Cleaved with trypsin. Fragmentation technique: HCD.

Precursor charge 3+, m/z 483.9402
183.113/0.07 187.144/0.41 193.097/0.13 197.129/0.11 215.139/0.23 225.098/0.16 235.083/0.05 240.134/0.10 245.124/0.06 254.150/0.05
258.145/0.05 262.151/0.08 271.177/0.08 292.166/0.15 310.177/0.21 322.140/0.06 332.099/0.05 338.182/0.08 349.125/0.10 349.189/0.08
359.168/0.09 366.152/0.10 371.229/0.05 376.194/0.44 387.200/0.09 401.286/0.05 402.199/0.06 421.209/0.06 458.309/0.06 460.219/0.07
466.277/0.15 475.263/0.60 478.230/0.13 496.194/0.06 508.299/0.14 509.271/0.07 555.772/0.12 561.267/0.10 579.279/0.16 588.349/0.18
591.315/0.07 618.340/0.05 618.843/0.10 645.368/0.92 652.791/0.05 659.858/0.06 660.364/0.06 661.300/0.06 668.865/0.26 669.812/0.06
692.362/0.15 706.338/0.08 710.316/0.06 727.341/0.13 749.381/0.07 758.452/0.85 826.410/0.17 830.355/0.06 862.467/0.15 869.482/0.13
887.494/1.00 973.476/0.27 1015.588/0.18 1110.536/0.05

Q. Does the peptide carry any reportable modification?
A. None.

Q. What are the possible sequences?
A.
* ITGYKELGLVNSR, probability 99%

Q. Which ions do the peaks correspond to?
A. 187.144: a2 | 197.129: b2-H2O | 215.139: b2 | 240.134: int(KE-H2O) | 245.124: y2-NH3 | 254.150: b3-H2O | 258.145: int(KE) | 262.151: y2 | 292.166: int(YK) | 322.140: int(TGY) | 349.189: int(GYK) | 359.168: y3-NH3 | 371.229: int(KEL) | 376.194: y3 | 421.209: int(YKE) | 475.263: y4 | 478.230: int(GYKE) | 508.299: y9^2+ | 588.349: y5 | 618.340: y11^2+ | 645.368: y6 | 659.858: y12-H2O^2+ | 660.364: y12-H2O^2+ isotope | 668.865: y12^2+ | 692.362: b6 | 758.452: y7 | 862.467: b8 | 869.482: y8-H2O | 887.494: y8 | 1015.588: y9

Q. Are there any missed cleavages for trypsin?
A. Total missed: 1 (after K5).